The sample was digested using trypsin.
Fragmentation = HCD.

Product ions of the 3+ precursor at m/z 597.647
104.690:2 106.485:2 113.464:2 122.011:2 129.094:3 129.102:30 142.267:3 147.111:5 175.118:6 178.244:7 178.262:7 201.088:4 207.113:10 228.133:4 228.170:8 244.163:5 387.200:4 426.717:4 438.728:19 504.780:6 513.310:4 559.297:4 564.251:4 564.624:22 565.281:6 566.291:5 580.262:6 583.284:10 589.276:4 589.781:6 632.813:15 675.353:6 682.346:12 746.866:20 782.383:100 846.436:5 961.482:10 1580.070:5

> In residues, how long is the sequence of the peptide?
Its length is 16 residues.

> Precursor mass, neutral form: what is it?
Neutral mass = 3 × (m/z − 1.00728) = 1789.919 Da.

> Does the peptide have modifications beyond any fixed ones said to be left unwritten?
No, none to report.

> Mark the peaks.
175.118 -> y1 +R | 438.728 -> y7^2+ | 583.284 -> y10^2+ +SSD | 632.813 -> y11^2+ +V | 682.346 -> y12^2+ +V | 746.866 -> y13^2+ +E | 782.383 -> y14^2+ +A | 846.436 -> y15^2+ +K | 564.624 -> y15^3+ | 228.170 -> b2 +VK | 201.088 -> int(AE)

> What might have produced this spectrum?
{"VKAEVVSSDERESSLR": "99%"}